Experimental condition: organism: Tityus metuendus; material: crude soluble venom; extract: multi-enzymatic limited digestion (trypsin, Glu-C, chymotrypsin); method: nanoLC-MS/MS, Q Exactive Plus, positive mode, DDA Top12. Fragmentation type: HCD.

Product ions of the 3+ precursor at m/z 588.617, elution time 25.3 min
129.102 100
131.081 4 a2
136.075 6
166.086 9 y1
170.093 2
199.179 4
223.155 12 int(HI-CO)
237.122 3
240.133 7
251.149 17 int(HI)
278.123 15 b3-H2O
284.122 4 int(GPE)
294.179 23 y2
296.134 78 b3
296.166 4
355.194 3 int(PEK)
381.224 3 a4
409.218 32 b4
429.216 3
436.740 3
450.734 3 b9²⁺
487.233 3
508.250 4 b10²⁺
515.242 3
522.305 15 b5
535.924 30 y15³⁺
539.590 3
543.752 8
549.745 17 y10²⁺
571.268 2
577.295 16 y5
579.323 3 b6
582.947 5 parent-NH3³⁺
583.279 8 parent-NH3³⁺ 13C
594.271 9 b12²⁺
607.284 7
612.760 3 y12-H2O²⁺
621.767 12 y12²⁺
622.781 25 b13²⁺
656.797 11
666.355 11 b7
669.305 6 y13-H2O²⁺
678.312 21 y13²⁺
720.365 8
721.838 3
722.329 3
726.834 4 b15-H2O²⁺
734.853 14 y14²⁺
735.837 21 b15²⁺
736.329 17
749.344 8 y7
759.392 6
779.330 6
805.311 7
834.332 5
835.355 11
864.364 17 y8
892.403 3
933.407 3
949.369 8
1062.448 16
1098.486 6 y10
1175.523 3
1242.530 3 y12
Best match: SAHILGSPHDGDGPEKF (prob. 99%)
Formula: C77H114N22O26
Monoisotopic mass: 1762.8275 Da
Explained intensity: 63%
Observed mass: 1762.829 Da
Stretches of unproven order: S1-A2, P8-H9, G11-D12, P14-E15